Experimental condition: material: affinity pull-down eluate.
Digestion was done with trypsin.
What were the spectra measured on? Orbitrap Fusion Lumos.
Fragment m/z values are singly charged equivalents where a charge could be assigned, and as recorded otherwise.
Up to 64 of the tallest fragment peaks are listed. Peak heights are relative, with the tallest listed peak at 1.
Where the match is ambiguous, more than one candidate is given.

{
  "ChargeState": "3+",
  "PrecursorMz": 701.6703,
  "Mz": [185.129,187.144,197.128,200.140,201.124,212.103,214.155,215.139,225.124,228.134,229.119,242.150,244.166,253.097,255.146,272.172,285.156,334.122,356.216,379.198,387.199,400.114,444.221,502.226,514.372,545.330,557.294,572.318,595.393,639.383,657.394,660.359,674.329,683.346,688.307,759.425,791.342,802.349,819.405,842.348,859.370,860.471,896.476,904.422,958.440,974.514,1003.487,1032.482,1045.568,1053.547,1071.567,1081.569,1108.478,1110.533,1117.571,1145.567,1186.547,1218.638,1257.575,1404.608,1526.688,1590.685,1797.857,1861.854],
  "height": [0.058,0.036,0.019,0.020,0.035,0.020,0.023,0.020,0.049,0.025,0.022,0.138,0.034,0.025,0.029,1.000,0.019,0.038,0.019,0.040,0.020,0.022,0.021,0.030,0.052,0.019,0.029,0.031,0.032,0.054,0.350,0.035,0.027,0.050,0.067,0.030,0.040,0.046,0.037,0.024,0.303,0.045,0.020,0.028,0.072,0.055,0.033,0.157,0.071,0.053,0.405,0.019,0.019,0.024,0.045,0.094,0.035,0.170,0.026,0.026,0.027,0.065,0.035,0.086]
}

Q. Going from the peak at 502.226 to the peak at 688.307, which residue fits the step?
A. The peaks are 186.081 apart, matching tryptophan (W) with residue mass 186.079.

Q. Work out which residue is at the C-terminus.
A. Arginine (R).

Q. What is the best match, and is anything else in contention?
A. LQWM(ox)VDKDLVGNWDDPR
Assignment confidence: good
Next best: LQW(ox)MVDKDLVGNWDDPR [speculative]

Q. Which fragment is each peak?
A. 272.172: y2; 859.370: y7; 1032.482: b8; 242.150: b2; 1145.567: b9; 1861.854: y15; 958.440: y8; 688.307: y5; 225.124: b2-NH3; 802.349: y6; 1117.571: a9; 334.122: WM(ox) internal; 1797.857: y15-CH4SO; 201.124: DL-CO internal; 1186.547: y10; 502.226: y4; 255.146: y2-NH3; 674.329: b5; 842.348: y7-NH3; 214.155: a2; 229.119: DL internal; 387.199: y3; 1081.569: b9-CH4SO

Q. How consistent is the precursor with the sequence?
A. Referenced to the computed m/z of 701.6703, the error is 0.0 ppm.

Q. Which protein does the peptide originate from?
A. Glutamate--tRNA ligase, cytoplasmic (GUS1, P46655), residues 443 to 459.